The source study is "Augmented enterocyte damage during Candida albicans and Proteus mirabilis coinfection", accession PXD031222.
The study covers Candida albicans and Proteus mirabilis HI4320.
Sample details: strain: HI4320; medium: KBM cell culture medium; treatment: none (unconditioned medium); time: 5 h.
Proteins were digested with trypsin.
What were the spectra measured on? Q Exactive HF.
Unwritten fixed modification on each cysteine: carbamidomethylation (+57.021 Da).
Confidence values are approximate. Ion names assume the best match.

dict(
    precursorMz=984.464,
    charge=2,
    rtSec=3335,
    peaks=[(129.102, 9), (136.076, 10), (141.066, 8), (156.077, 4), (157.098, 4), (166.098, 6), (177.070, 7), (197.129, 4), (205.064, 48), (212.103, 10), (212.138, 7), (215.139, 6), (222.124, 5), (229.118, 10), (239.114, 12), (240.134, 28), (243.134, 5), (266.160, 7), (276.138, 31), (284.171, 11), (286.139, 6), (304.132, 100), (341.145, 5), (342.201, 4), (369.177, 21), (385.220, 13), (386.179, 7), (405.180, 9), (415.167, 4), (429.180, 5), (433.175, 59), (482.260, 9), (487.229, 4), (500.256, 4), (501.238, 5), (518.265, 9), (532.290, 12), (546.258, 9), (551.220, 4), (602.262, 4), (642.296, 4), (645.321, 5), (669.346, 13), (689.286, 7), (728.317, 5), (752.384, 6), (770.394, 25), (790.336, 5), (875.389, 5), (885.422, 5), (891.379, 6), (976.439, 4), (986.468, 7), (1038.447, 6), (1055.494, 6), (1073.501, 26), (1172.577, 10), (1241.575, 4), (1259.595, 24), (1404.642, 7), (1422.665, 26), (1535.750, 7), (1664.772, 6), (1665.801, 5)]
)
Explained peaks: 284.171 (y2+ +HK); 385.220 (y3+ +T); 532.290 (y4+ +F); 669.346 (y5+ +H); 770.394 (y6+ +T); 885.422 (y7+ +D); 986.468 (y8+ +T); 1073.501 (y9+ +S); 1172.577 (y10+ +V); 1259.595 (y11+ +S); 1422.665 (y12+ +Y); 1535.750 (y13+ +I); 205.064 (b2+ +M(ox)G); 304.132 (b3+ +V); 433.175 (b4+ +E); 546.258 (b5+ +I); 129.102 (y1-H2O+); 266.160 (y2-H2O+); 752.384 (y6-H2O+); 1055.494 (y9-H2O+); 1404.642 (y12-H2O+); 141.066 (b2-CH4SO+); 240.134 (b3-CH4SO+); 369.177 (b4-CH4SO+); 415.167 (b4-H2O+); 482.260 (b5-CH4SO+); 645.321 (b6-CH4SO+); 177.070 (a2+); 276.138 (a3+); 405.180 (a4+); 518.265 (a5+); 157.098 (int(GV)); 215.139 (int(EI-CO)); 229.118 (int(VE)); 239.114 (int(TH)); 243.134 (int(EI)); 286.139 (int(GVE)); 342.201 (int(VEI)); 386.179 (int(THF)); 487.229 (int(THFT)); 136.076 (imm. Y)
Rank 1: M(ox)GVEIYSVSTDTHFTHK, very strong, 99%
Monoisotopic mass: 1966.9095 Da
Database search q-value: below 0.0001
Protein match: Alkyl hydroperoxide reductase C (ahpC, B4ETU3)
Residues: 64-80
Species: Proteus mirabilis
Precursor neutral mass: 1966.913 Da
Residues whose order the peaks leave open: M1-G2, H16-K17